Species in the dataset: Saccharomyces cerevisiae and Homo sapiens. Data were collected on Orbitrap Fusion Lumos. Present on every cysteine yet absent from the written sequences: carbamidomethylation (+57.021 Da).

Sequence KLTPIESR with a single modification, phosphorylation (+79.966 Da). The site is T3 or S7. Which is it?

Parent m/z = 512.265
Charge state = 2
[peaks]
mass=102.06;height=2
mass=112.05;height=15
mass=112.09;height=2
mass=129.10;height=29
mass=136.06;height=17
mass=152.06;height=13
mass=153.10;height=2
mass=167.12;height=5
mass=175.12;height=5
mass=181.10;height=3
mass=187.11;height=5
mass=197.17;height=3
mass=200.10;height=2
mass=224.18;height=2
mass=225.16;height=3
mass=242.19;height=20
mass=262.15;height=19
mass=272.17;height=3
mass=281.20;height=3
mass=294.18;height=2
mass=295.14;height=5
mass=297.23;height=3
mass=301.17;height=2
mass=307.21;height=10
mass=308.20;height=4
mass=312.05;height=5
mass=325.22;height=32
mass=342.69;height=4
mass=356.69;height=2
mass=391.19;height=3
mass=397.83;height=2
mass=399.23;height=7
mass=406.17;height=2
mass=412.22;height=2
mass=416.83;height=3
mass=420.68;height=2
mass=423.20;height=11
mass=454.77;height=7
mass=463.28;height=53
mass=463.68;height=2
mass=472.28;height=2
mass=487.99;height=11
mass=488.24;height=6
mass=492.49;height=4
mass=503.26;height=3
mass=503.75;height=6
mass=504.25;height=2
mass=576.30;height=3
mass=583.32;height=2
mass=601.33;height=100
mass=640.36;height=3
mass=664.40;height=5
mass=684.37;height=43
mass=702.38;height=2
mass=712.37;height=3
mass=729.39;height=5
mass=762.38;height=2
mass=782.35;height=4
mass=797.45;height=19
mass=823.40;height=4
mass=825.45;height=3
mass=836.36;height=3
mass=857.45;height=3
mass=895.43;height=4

T3 fits y2 at 262.15, b3 at 423.20 and y5 at 601.33; the alternative, S7, fails to. Site: T3. Peptide: KLT[+79.9663]PIESR.

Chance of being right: 99%
Peak labels: imm. E 102.06; imm. R-17 112.09; y1 175.12; b2-18 224.18; b2-17 225.16; b2 242.19; y2 262.15; y5^2 301.17; b3-98 325.22; y6-98^2 342.69; y3 391.19; y7-98^2 399.23; b3-17 406.17; b3 423.20; prec-98^2 463.28; prec-18^2 503.26; prec-17^2 503.75; prec-17^2 isotope 504.25; y5-18 583.32; y5 601.33; b6-98 664.40; y6-98 684.37; b6 762.38; y6 782.35; y7-98 797.45; y7 895.43